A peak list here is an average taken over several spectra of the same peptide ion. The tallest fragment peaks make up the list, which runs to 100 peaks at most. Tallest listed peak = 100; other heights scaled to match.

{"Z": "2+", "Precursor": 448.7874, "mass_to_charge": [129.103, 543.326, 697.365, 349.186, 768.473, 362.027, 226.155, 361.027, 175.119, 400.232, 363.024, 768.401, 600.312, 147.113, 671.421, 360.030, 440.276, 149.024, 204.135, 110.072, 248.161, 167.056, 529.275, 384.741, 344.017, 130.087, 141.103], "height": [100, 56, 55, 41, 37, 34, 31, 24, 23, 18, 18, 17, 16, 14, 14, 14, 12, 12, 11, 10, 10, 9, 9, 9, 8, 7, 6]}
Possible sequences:
  KPKPGLTR, firm
Modified residues: none; Intensity explained: 30%; Source protein: Catabolite repressor/activator (cra, P0ACP1); Protein's organism: Escherichia coli
Identified fragments:
175.119	y1
543.326	y5
671.421	y6
768.473	y7
384.741	y7^2+
226.155	b2
440.276	precursor-NH3^2+

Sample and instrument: The biological material was derived from Escherichia coli. Precursor fragmentation: HCD.